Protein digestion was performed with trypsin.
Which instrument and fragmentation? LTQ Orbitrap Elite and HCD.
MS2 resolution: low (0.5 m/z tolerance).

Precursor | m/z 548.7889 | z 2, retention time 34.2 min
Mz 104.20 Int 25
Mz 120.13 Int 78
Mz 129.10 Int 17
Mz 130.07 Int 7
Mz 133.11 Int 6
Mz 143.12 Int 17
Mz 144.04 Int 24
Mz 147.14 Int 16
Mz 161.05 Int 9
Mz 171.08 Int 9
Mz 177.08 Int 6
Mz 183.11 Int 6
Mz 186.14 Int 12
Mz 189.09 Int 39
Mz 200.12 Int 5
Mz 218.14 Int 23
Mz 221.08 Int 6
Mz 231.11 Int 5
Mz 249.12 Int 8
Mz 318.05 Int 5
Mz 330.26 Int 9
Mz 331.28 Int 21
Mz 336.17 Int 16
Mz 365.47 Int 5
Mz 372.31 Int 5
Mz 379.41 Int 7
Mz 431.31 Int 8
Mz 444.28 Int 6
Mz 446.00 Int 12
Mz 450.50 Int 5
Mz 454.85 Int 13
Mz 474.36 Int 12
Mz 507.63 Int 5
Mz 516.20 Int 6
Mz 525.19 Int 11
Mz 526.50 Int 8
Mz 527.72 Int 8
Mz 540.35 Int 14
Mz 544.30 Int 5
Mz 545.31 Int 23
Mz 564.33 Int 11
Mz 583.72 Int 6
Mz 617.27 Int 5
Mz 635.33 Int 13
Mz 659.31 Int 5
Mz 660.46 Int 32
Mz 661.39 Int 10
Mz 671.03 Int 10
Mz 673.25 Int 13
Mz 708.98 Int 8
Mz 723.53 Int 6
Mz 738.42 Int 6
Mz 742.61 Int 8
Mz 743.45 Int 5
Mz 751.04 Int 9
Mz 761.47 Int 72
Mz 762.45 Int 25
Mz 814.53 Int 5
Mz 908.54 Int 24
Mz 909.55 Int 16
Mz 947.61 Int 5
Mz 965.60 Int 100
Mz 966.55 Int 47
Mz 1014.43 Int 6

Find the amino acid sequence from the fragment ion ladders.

Since the precursor at m/z 548.7889 has charge 2+, its neutral mass is 1095.563 Da.

y ions, from the C-terminus, starting at water plus a proton (19.018):
y1 147.14: +128.12 = K/Q
y2 218.14: +71.00 = A
y3 331.28: +113.14 = L/I
y4 444.28: +113.00 = L/I
y5 545.31: +101.03 = T
y6 660.46: +115.15 = D
y7 761.47: +101.01 = T
y8 908.54: +147.07 = F
y9 965.60: +57.06 = G
Mass difference, last y ion to MH+: 130.97 = M

The b series goes from the N-terminus, and its starting value is a proton (1.007):
b2 189.09: +188.08 = a gap, perhaps G + M, or S + T
b3 336.17: +147.08 = F

The peptide MGFTDTIIAK is the match, with a theoretical mass of 1095.563 Da. Caveat: nothing in these steps tells L from I or K from Q.

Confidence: 0.99
Annotation: 147.14: y1, 218.14: y2, 331.28: y3, 444.28: y4, 545.31: y5, 660.46: y6, 761.47: y7, 908.54: y8, 454.85: y8 2+, 965.60: y9, 189.09: b2, 336.17: b3, 129.10: y1-H2O, 200.12: y2-H2O, 947.61: y9-H2O, 171.08: b2-H2O, 318.05: b3-H2O, 635.33: b6-H2O, 161.05: a2, 738.42: a7, 120.13: imm F, 661.39: y6 13C, 762.45: y7 13C, 909.55: y8 13C, 966.55: y9 13C